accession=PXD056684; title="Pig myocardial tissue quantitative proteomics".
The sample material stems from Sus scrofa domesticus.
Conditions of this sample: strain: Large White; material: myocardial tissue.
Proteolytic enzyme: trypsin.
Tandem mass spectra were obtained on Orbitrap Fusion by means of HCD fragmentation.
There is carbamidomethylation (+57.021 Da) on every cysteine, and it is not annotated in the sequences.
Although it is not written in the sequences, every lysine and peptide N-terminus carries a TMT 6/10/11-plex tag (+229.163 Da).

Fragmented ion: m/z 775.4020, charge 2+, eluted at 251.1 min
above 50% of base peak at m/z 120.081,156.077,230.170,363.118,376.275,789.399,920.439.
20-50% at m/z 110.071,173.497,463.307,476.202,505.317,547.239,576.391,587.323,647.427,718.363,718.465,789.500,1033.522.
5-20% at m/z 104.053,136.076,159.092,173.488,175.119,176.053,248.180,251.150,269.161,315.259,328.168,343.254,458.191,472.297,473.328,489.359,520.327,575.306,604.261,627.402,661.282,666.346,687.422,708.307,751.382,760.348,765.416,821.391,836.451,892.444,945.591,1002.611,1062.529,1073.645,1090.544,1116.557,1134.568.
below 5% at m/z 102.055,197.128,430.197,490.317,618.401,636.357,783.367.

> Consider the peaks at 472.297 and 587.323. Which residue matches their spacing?
Here the gap is 115.026, a match for aspartate (D) with its residue mass of 115.027.

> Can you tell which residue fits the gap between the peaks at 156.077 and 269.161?
gap=113.084; residue=leucine or isoleucine (L/I); residue mass=113.084

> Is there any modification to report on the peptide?
None.

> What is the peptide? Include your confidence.
1) IEDMAMLTFLH | 0.99

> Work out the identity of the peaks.
102.06 = immonium E | 104.05 = immonium M | 110.07 = immonium H | 120.08 = immonium F | 156.08 = y1+ | 230.17 = whole tag | 251.15 = y2-H2O+ | 269.16 = y2+ | 315.26 = a1+ | 343.25 = b1+ | 472.30 = b2+ | 587.32 = b3+ | 718.36 = b4+ | 789.40 = b5+ | 892.44 = a6+ | 920.44 = b6+ | 1033.52 = b7+ | 1116.56 = b8-H2O+ | 1134.57 = b8+

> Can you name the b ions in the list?
b1, b2, b3, b4, b5, b6, b7 and b8.

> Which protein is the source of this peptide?
Myosin-7 (MYH7, P79293), residues 87 to 97 (not unique: other genes encoding it, 21).

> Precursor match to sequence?
The error is +0.7 ppm relative to the theoretical m/z of 775.4014.